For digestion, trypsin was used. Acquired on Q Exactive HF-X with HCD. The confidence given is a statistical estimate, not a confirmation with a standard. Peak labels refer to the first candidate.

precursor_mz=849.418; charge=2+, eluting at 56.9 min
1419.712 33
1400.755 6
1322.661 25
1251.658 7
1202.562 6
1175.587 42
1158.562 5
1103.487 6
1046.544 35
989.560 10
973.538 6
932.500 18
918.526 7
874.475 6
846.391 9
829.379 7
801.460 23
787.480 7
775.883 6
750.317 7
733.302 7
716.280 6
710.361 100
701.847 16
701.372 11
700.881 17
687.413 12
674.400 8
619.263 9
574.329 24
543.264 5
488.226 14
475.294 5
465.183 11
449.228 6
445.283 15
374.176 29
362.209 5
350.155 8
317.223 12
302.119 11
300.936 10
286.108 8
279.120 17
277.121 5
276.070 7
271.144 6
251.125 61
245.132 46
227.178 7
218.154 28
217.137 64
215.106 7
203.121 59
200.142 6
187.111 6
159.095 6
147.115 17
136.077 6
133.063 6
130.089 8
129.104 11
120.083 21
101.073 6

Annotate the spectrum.
147.12 (y1); 218.15 (y2); 317.22 (y3); 445.28 (y4); 574.33 (y5); 687.41 (y6); 801.46 (y7); 932.50 (y8); 1046.54 (y9); 1175.59 (y10); 1322.66 (y11); 1419.71 (y12); 710.36 (y12(2+)); 775.88 (y13(2+)); 279.12 (b2); 129.10 (y1-H2O); 130.09 (y1-NH3); 200.14 (y2-H2O); 1158.56 (y10-NH3); 701.85 (y12-NH3(2+)); 251.13 (a2); 217.14 (internal PF-CO); 245.13 (internal PF); 277.12 (internal FE); 374.18 (internal PFE); 488.23 (internal MNIE); 619.26 (internal PFENM); 733.30 (internal PFENMN); 101.07 (immonium Q); 120.08 (immonium F)

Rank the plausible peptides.
FMPFENMNIEQVAK - high, 99%
Probable co-eluting peptide: DC(+57.02)TADFAMLAQLQSK, charge 2, m/z 849.90; its peaks: 276.07 (b2); 362.21 (y3); 475.29 (y4); 787.48 (y7); 918.53 (y8); 989.56 (y9); 1251.66 (y11)